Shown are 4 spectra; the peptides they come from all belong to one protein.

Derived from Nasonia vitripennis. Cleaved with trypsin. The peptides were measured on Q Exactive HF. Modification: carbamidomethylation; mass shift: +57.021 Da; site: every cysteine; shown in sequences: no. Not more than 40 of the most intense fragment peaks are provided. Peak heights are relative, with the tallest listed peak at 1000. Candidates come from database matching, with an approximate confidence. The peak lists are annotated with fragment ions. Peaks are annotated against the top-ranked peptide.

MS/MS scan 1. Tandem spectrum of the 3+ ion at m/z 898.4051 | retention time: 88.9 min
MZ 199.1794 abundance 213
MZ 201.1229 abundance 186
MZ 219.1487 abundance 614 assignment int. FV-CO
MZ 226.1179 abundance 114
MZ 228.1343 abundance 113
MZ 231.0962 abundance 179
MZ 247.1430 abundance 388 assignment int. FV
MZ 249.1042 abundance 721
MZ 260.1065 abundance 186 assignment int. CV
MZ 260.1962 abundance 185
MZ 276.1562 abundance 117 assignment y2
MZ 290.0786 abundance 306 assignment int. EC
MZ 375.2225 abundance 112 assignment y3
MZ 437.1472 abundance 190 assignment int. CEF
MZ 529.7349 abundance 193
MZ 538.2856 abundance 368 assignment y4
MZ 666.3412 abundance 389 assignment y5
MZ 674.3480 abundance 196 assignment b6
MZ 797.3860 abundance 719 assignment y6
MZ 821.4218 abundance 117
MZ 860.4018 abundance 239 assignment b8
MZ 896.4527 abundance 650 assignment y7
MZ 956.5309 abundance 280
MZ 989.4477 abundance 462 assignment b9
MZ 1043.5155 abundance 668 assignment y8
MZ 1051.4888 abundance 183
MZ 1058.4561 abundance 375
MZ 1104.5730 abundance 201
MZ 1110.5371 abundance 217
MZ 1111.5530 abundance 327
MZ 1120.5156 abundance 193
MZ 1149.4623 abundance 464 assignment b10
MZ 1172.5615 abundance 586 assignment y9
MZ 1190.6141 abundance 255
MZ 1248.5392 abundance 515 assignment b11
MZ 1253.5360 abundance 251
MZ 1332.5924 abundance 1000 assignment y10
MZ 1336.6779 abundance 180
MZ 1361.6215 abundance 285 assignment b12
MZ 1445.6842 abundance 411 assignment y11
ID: STKVEEDAECVICEFVMQYVEK
Estimated confidence: 0.90

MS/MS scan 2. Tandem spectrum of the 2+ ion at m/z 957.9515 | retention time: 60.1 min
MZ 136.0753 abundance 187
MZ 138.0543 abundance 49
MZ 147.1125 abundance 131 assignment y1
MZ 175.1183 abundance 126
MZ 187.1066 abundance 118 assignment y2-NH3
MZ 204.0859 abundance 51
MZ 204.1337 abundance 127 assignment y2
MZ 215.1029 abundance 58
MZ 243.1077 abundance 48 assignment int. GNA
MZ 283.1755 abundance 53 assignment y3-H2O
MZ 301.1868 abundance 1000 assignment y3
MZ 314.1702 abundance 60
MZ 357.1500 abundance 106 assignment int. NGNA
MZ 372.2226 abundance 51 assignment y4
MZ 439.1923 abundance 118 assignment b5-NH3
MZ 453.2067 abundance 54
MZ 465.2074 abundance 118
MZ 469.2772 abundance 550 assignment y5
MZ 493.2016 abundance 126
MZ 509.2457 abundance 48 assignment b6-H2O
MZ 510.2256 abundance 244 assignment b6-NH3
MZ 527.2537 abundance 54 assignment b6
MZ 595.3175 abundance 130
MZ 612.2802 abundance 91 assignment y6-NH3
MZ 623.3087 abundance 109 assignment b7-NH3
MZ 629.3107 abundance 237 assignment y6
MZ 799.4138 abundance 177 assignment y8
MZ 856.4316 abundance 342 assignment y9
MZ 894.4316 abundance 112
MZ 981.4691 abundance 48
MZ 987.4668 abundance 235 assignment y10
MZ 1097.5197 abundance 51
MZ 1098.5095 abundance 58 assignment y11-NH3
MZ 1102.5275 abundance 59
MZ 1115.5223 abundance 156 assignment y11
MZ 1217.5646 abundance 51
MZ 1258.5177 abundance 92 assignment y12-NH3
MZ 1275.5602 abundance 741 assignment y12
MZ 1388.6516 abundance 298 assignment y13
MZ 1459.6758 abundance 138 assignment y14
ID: GLNGNAICQMGGLCPAPGK
Estimated confidence: 0.99

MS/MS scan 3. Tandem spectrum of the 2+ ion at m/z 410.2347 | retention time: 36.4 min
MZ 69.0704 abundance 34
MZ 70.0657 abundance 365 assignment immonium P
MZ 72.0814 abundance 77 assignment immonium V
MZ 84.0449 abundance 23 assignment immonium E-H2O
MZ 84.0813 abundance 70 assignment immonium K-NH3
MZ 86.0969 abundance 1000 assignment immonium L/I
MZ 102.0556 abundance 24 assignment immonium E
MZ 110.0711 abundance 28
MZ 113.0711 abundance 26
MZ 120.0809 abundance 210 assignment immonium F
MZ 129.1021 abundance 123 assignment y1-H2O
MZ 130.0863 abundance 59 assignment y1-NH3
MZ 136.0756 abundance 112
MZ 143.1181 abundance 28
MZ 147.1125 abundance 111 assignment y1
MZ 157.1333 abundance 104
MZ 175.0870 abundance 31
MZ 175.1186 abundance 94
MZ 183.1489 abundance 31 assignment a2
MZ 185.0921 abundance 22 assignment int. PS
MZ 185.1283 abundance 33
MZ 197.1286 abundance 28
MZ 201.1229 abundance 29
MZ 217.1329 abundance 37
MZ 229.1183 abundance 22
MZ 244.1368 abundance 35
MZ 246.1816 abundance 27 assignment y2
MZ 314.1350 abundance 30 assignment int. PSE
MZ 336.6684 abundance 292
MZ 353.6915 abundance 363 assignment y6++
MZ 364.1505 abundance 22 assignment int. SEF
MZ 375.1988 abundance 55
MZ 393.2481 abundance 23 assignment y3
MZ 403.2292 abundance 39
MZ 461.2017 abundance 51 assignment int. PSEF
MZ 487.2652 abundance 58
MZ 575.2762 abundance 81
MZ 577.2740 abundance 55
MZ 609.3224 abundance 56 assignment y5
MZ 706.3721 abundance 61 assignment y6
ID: IPSEFVK
Estimated confidence: 0.99

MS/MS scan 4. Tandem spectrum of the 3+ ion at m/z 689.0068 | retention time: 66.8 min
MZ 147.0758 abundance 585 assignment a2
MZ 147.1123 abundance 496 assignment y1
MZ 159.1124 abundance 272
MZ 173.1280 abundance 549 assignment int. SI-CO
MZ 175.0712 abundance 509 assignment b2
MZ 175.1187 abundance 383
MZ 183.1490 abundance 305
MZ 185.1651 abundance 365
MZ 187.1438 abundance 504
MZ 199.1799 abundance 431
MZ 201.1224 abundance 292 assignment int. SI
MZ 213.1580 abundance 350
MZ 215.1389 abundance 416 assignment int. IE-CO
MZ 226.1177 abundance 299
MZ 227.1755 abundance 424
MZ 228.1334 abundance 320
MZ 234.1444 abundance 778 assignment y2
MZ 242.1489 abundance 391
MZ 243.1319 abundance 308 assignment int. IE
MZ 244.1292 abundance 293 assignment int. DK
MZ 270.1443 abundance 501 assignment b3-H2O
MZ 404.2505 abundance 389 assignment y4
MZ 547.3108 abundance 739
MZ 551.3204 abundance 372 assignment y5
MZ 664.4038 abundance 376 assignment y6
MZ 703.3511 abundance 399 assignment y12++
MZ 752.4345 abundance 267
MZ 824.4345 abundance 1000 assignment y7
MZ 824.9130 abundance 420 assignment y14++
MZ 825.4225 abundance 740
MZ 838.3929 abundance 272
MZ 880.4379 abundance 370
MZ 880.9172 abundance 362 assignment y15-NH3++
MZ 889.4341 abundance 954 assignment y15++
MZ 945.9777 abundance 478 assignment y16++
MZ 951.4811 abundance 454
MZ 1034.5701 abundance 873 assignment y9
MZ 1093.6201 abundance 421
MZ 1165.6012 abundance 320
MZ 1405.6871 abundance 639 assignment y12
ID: SSIEDKPNCPLCLFAVSK
Estimated confidence: 0.99

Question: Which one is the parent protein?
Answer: Uncharacterized protein (100119722, A0A7M7G8H0).

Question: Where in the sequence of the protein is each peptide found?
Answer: GLNGNAICQMGGLCPAPGK (355-373), IPSEFVK (516-522), SSIEDKPNCPLCLFAVSK (524-541), STKVEEDAECVICEFVMQYVEK (849-870).

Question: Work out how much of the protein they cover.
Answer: Out of 1113 residues, 66; that is 6%.